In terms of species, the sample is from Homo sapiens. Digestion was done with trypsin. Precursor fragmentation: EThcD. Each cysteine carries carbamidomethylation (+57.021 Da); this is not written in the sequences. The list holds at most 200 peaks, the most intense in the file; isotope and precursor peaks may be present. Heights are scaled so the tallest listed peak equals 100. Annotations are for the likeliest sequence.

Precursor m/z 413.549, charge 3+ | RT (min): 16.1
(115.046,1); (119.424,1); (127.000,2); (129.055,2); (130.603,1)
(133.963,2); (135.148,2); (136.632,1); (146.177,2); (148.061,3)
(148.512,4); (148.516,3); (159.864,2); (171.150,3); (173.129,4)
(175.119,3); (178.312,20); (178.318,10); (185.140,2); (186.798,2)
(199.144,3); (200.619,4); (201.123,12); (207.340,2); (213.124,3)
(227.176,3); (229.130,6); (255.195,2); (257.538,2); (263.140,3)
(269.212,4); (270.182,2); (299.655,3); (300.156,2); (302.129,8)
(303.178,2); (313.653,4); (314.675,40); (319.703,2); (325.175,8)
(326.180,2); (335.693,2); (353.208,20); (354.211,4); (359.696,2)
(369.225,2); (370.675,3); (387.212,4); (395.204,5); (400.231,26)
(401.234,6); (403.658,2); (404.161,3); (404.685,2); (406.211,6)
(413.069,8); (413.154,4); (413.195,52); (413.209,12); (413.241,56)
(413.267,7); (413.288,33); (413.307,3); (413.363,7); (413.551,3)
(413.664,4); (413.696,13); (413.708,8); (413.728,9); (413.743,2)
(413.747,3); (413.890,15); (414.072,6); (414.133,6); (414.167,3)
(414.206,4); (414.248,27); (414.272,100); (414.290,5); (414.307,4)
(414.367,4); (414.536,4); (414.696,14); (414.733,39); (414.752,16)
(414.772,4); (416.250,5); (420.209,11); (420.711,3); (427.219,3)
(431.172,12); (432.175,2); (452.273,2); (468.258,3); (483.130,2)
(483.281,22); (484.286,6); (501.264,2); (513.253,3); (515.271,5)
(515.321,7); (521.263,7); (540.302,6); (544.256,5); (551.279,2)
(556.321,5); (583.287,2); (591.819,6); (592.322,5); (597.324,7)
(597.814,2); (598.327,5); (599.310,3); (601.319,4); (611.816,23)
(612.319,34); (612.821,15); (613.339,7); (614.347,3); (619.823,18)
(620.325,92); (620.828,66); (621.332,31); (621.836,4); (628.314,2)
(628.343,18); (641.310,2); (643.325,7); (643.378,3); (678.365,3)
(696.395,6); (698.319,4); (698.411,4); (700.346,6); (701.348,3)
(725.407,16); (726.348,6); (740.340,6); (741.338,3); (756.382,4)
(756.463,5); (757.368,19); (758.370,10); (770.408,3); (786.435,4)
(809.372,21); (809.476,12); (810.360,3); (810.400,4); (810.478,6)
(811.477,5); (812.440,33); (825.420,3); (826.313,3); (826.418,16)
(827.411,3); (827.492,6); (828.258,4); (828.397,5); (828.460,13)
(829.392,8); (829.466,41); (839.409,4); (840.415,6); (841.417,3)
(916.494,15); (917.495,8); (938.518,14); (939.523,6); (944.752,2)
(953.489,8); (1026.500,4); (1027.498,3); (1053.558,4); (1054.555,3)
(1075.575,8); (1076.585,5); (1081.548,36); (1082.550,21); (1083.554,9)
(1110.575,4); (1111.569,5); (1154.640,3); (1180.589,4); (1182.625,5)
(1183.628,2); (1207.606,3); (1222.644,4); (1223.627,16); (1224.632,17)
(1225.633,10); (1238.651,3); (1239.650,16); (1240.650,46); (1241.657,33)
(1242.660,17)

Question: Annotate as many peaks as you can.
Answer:
| m/z | ion |
|---|---|
| 175.119 | y1 |
| 303.178 | y2 |
| 400.231 | y3 |
| 200.619 | y3^2+ |
| 556.321 | y5 |
| 613.339 | y6 |
| 483.281 | z4 |
| 540.302 | z5 |
| 696.395 | z7 |
| 809.476 | z8 |
| 938.518 | z9 |
| 1075.575 | z10 |
| 313.653 | b5^2+ |
| 740.340 | b7 |
| 370.675 | b7^2+ |
| 839.409 | b8 |
| 420.209 | b8^2+ |
| 302.129 | c2 |
| 431.172 | c3 |
| 544.256 | c4 |
| 643.325 | c5 |
| 700.346 | c6 |
| 757.368 | c7 |
| 953.489 | c9 |
| 1081.548 | c10 |
| 484.286 | z4+H |
| 939.523 | z9+H |
| 1076.585 | z10+H |
| 413.551 | p^3+ |
| 619.823 | p^2+ |
| 270.182 | internal LVG |
| 401.234 | y3 isotope |
| 420.711 | b8^2+ isotope |
| 432.175 | c3 isotope |
| 614.347 | y6 isotope |
| 701.348 | c6 isotope |
| 741.338 | b7 isotope |
| 758.370 | c7 isotope |
| 810.478 | z8 isotope |
| 811.477 | z8 2nd isotope |
| 1082.550 | c10 isotope |
| 1083.554 | c10 2nd isotope |

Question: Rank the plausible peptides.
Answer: M[+15.9949]HELVGGVPQR - high, 99%